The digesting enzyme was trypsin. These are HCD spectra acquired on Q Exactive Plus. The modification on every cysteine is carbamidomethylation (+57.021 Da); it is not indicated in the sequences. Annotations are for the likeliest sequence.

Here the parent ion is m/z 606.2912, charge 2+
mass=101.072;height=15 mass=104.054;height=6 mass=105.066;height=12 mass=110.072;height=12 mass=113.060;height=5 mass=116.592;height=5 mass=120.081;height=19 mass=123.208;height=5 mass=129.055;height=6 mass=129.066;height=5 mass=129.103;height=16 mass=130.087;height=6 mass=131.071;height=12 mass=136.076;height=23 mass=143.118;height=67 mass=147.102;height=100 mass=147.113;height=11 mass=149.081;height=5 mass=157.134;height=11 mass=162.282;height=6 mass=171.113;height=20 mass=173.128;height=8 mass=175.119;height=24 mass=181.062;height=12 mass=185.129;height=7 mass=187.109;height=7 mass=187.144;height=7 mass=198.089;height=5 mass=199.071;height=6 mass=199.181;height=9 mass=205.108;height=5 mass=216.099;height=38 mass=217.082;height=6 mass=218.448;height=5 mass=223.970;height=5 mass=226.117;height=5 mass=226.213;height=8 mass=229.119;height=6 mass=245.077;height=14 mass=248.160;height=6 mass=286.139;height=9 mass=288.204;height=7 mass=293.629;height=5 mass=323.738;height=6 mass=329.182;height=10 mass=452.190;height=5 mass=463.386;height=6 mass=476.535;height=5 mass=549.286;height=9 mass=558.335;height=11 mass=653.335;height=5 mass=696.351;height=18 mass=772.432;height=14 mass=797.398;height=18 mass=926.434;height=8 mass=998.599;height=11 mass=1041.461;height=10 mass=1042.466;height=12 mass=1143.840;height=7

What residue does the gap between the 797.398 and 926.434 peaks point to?
Difference 129.036, in line with glutamate (E) (residue mass 129.043).

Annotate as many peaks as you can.
175.119 y1 +R
288.204 y2 +L
549.286 y4 +CT
696.351 y5 +F
797.398 y6 +T
926.434 y7 +E
1041.461 y8 +D
171.113 b2 +GL
286.139 b3 +D
143.118 a2
120.081 Imm-F
1042.466 y8 isotope

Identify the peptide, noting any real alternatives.
#1 GLDETFCTLR, probability 99%

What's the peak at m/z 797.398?
Ion: y6. m/z: 797.398. Corresponds to the last 6 residues (TFCTLR), charge 1+.

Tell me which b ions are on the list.
b2 and b3.

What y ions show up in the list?
y1, y2, y4, y5, y6, y7 and y8.